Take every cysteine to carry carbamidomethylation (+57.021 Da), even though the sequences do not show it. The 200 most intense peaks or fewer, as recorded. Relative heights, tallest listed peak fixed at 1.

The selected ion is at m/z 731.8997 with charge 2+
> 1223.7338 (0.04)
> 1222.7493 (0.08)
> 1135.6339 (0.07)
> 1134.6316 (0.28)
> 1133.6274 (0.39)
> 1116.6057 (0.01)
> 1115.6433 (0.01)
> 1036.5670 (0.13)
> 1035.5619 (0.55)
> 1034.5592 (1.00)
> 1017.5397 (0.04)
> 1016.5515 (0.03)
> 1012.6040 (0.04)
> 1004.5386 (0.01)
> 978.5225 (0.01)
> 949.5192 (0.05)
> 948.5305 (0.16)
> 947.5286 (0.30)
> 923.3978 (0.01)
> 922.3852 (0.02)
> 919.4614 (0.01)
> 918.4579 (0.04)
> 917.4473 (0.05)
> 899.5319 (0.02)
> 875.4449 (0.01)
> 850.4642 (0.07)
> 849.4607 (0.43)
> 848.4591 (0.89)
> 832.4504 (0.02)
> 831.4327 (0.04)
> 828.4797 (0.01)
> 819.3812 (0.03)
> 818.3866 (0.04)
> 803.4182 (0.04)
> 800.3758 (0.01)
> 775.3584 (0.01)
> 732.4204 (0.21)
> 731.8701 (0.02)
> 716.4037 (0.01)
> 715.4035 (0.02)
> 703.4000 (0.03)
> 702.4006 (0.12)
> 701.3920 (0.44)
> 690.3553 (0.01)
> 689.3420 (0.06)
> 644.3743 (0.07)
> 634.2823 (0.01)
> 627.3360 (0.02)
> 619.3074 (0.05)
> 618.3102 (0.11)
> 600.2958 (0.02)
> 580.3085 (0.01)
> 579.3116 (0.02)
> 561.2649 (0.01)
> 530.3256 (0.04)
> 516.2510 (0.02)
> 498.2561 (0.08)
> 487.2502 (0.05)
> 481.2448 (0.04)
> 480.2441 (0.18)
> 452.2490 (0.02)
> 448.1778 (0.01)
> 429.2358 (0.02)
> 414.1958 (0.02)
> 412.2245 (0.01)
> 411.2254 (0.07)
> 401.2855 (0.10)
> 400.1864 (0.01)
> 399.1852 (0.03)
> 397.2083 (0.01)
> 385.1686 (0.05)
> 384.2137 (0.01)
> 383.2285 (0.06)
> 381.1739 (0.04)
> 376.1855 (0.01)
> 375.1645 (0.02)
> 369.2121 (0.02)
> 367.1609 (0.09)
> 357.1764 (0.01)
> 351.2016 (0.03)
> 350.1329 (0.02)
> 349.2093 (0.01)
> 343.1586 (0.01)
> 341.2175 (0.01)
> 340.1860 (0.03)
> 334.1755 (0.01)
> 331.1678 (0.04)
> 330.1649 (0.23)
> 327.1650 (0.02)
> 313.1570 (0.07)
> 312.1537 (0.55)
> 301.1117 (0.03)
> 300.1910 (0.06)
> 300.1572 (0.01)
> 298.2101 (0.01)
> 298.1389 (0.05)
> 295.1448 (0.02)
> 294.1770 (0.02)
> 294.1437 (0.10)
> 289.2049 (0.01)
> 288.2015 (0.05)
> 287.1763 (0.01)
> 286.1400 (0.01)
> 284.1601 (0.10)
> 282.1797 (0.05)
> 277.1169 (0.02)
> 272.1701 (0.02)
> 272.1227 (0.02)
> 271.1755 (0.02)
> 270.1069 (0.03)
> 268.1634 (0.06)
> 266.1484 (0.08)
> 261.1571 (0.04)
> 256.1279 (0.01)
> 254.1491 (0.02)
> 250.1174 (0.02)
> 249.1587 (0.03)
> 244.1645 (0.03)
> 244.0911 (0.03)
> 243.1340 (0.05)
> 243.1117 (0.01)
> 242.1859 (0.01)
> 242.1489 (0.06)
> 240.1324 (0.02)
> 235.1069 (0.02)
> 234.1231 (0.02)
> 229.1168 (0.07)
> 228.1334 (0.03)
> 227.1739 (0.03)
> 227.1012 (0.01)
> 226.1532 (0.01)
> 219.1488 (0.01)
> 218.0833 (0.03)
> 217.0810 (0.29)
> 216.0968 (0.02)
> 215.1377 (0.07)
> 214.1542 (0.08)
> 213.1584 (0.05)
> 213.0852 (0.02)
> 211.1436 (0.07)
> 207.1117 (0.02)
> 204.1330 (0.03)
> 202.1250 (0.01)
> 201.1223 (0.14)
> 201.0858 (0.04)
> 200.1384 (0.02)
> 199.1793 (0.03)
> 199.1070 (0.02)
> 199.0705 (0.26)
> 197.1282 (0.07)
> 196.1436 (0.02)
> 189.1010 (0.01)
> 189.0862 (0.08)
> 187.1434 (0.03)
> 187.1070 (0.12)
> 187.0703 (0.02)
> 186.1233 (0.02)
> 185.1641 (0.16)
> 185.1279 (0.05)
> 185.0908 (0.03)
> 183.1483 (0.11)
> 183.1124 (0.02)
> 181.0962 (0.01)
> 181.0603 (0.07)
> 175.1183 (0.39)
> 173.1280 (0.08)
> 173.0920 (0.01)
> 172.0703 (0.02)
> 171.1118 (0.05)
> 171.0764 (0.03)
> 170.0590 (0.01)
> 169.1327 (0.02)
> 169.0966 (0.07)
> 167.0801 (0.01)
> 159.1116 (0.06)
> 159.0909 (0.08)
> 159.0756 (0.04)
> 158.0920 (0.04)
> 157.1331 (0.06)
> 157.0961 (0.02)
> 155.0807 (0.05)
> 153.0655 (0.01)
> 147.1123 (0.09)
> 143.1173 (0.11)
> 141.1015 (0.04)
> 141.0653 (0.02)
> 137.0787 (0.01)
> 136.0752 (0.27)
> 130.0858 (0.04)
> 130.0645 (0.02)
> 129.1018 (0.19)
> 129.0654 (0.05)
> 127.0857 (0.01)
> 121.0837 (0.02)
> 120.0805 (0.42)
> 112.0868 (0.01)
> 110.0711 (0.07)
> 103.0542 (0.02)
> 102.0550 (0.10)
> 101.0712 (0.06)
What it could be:
1. ESIVSVFGNELIR (prob. 99%)
Elemental formula: C65H107N17O21
Precursor mass error: +1.4 ppm
Share of listed intensity explained: 64%
Backbone bonds with an ion: 11 of 12
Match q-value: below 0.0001
Protein match: Plastid lipid-associated protein/fibrillin conserved domain-containing protein (PTTT1_LOCUS33676, A0A8J9T7L4)
Position in protein: 167-179
Species: Phaeodactylum tricornutum
Annotation: 102.0550 -> a1 | 112.0868 -> imm R-NH3 | 120.0805 -> imm F | 121.0837 -> imm F M+1 | 158.0920 -> y1-NH3 | 159.1116 -> VS-CO internal | 169.0966 -> VS-H2O internal | 172.0703 -> GN internal | 173.1280 -> SI-CO internal | 175.1183 -> y1 | 183.1124 -> SI-H2O internal | 185.1641 -> IV-CO internal | 187.1070 -> VS internal | 189.0862 -> a2 | 199.0705 -> b2-H2O | 199.1793 -> LI-CO internal | 201.1223 -> SI internal | 202.1250 -> SI internal M+1 | 213.1584 -> IV internal | 215.1377 -> EL-CO internal | 216.0968 -> NE-CO internal | 217.0810 -> b2 | 218.0833 -> b2 M+1 | 227.1739 -> LI internal | 243.1340 -> EL internal | 244.0911 -> NE internal | 271.1755 -> y2-NH3 | 282.1797 -> SIV-H2O internal | 288.2015 -> y2 | 289.2049 -> y2 M+1 | 300.1910 -> SIV internal | 301.1117 -> GNE internal | 312.1537 -> b3-H2O | 313.1570 -> b3-H2O M+1 | 330.1649 -> b3 | 331.1678 -> b3 M+1 | 334.1755 -> SVF internal | 351.2016 -> y6(2+) | 357.1764 -> NEL internal | 401.2855 -> y3 | 411.2254 -> b4-H2O | 412.2245 -> b4-H2O M+1 | 414.1958 -> GNEL internal | 429.2358 -> b4 | 448.1778 -> FGNE internal | 498.2561 -> b5-H2O | 530.3256 -> y4 | 644.3743 -> y5 | 701.3920 -> y6 | 702.4006 -> y6 M+1 | 703.4000 -> y6 M+2 | 831.4327 -> y7-NH3 | 848.4591 -> y7 | 849.4607 -> y7 M+1 | 850.4642 -> y7 M+2 | 947.5286 -> y8 | 948.5305 -> y8 M+1 | 1016.5515 -> y9-H2O | 1017.5397 -> y9-NH3 | 1034.5592 -> y9 | 1035.5619 -> y9 M+1 | 1036.5670 -> y9 M+2 | 1116.6057 -> y10-NH3 | 1133.6274 -> y10 | 1134.6316 -> y10 M+1 | 1135.6339 -> y10 M+2
Looks chimeric with: VAGM[Oxidation]VFDDALGAIVEAPGDTTK [z=3] - 147.1123 -> y1 | 171.1118 -> b2 | 228.1334 -> b3 | 349.2093 -> y3 | 618.3102 -> y6 | 689.3420 -> y7 | 818.3866 -> y8

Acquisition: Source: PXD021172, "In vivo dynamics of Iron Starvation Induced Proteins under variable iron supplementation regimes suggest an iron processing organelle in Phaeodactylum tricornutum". The origin of the sample is Phaeodactylum tricornutum. Sample details: material: cells. Proteins were digested with trypsin. Instrument for these spectra: Q Exactive Plus.